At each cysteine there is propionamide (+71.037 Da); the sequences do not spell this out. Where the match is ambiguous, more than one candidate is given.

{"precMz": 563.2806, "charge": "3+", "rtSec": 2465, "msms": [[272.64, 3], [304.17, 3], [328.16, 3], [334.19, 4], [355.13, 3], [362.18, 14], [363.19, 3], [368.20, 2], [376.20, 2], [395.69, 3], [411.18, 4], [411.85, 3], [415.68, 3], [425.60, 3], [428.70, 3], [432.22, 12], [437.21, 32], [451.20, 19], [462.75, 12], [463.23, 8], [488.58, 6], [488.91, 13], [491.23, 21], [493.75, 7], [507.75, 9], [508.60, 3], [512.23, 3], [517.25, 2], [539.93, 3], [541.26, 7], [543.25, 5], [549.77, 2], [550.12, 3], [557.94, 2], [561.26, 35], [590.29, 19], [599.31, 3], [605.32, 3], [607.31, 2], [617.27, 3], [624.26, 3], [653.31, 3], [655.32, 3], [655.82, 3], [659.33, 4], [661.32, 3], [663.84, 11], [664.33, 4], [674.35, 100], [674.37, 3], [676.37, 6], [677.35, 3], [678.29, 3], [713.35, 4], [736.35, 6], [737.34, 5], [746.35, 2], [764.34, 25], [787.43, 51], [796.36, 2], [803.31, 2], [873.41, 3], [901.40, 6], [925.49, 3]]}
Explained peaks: y2 +ER 304.17; y3 +Q 432.22; y4 +E 561.26; y5 +L 674.35; y6 +L 787.43; y7^2 +H 462.75; y8^2 +C 549.77; y9^2 +V 599.31; y10^2 +E 663.84; y11^3 +H 488.58; b3 +(-18.01)-ELH 362.18; b4 +E 491.23; b5 +V 590.29; b6 +C 764.34; b7 +H 901.40; b7^2 451.20; b8^2 +L 507.75; y4-H2O 543.25; y8-NH3^2 541.26; y10-NH3^2 655.32; a3 334.19; a4 463.23; a7 873.41; internal-VCH 411.18; y10-NH3^2 isotope 655.82
Best candidate: (-18.01)-ELHEVCHLLEQER - moderate

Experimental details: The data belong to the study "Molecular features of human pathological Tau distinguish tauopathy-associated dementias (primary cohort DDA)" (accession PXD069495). Taxonomy: Homo sapiens. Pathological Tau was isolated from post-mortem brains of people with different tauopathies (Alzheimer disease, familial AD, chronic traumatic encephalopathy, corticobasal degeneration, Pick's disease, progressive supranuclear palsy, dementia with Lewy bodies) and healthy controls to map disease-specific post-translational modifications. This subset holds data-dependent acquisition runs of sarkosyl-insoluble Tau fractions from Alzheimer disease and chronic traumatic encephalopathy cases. Proteins were proteolysed with trypsin. The measurements were made on timsTOF Pro.